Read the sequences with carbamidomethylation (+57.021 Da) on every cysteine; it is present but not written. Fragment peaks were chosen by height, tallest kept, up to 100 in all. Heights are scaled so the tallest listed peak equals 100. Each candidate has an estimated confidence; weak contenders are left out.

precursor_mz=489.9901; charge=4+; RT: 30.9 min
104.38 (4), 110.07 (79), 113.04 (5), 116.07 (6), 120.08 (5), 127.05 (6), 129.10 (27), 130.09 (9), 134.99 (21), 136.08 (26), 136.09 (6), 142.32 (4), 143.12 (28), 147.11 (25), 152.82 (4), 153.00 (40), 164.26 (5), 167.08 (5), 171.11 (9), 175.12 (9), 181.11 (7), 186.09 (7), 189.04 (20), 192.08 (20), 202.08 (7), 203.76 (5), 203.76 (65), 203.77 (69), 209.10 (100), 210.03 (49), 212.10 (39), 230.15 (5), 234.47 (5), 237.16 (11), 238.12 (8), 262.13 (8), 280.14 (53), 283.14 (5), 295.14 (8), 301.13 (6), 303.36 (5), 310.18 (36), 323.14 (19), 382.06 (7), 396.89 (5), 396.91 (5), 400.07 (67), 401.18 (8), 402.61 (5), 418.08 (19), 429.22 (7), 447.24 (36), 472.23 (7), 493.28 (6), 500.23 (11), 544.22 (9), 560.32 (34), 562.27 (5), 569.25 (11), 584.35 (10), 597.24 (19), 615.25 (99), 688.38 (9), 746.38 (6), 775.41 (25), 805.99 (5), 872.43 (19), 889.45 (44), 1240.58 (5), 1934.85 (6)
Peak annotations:
- Imm-H, 110.07
- y1-H2O, 129.10
- y1-NH3, 130.09
- Imm-Y, 136.08
- internal-GL-CO, 143.12
- y1, 147.11
- internal-GL, 171.11
- a2, 181.11
- internal-NA, 186.09
- internal-NS, 202.08
- b2, 209.10
- internal-PN, 212.10
- b3-H2O, 262.13
- b3, 280.14
- internal-PNA, 283.14
- internal-HY, 301.13
- y2, 310.18
- y3-H2O, 429.22
- y3, 447.24
- a5, 472.23
- b5, 500.23
- y4, 560.32
- b6-H2O, 597.24
- b6, 615.25
- y5, 688.38
- y6, 775.41
- y7-NH3, 872.43
- y7, 889.45
Best candidate: AHAYGDPNAGLNSQLHYK as its M+1 isotope (prob. 80%); alternatively AHAYGDPN(deam)AGLNSQLHYK (prob. 10%)
Taxon: Homo sapiens
Precursor neutral mass: 1955.931 Da (M+1 peak)

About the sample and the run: Sample species: Homo sapiens. U2OS cells expressing lysine-deficient tagged SUMO; SUMO conjugates purified, digested, SUMO-modified peptides enriched and analysed unfractionated and in fractions by nanoLC-MS/MS on a Q Exactive HF. Recorded for this sample: strain: U2OS; material: cells; method: Q Exactive HF; fraction: F2. Protein cleavage by trypsin. MS/MS fragmentation: HCD.